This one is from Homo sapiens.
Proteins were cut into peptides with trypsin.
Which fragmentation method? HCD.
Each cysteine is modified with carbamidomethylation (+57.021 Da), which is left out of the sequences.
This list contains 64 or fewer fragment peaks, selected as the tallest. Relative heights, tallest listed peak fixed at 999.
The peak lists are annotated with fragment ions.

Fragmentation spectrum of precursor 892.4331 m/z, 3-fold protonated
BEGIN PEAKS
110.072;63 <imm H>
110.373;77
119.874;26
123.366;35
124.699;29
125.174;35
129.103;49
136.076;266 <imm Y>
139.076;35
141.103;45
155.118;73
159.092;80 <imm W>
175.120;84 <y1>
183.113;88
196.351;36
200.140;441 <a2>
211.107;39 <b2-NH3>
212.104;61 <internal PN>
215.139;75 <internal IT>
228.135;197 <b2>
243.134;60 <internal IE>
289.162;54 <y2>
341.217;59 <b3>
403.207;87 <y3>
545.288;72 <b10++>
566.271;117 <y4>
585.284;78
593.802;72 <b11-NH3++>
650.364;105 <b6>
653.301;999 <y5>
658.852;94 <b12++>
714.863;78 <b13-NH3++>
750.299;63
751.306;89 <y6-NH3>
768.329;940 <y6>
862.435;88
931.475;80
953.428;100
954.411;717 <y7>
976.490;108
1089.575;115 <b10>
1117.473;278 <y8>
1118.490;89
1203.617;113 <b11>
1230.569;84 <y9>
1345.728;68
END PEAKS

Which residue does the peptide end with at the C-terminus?
R (arginine).

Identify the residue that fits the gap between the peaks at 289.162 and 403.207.
It works out to 114.045, which fits asparagine (N) (residue mass 114.043).

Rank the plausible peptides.
  NIITHAPNLDNIELYWN[+0.9840]SYNNR, probability 0.98

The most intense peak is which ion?
The peak at m/z 653.301 belongs to y5, i.e. the last 5 residues (SYNNR), charge 1+.

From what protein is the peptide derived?
Protein NDRG2 (NDRG2, Q9UN36), residues 219 to 240.